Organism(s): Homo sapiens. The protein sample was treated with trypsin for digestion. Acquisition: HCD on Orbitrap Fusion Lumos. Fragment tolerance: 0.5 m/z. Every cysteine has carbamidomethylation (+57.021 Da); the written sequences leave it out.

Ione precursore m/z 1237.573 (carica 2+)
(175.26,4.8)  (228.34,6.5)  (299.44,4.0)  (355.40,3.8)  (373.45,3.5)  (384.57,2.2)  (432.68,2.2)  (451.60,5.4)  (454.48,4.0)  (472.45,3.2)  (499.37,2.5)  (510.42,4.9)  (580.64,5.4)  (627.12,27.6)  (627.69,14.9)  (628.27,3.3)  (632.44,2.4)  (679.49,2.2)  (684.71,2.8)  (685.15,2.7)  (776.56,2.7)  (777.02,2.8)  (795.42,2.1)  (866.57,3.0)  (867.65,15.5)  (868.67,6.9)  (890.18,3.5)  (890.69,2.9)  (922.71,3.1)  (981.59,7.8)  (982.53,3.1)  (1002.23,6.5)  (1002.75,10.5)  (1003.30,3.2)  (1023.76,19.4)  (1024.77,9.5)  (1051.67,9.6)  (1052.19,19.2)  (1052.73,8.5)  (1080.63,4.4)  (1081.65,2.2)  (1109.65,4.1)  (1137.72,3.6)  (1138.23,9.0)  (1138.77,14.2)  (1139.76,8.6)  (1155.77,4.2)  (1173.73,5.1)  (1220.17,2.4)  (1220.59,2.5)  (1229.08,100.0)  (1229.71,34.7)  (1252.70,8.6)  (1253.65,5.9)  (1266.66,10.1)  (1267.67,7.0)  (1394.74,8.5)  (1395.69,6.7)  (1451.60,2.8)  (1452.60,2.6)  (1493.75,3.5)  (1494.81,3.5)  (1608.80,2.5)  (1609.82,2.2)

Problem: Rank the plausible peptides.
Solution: EAGDVCYADVQKDGVGMVEYLR, probability 0.99

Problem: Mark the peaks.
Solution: 175.26 y1, 355.40 b4-18, 373.45 b4, 451.60 y3, 454.48 b5-18, 472.45 b5, 580.64 y4, 632.44 b6, 679.49 y5, 795.42 b7, 866.57 b8, 867.65 y7, 868.67 y7 iso1, 981.59 b9, 982.53 b9 iso1, 1002.23 y17(2+), 1023.76 y9, 1024.77 y9 iso1, 1051.67 y18(2+), 1080.63 b10, 1081.65 b10 iso1, 1137.72 y20(2+), 1138.77 y10, 1139.76 y10 iso1, 1266.66 y11, 1267.67 y11 iso1, 1394.74 y12, 1395.69 y12 iso1

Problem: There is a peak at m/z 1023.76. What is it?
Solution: Assignment for m/z 1023.76: y9, i.e. the last 9 residues (GVGMVEYLR), charge 1+.

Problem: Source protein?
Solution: Serine/arginine-rich splicing factor 9 (SRSF9, Q13242), residues 133 to 154.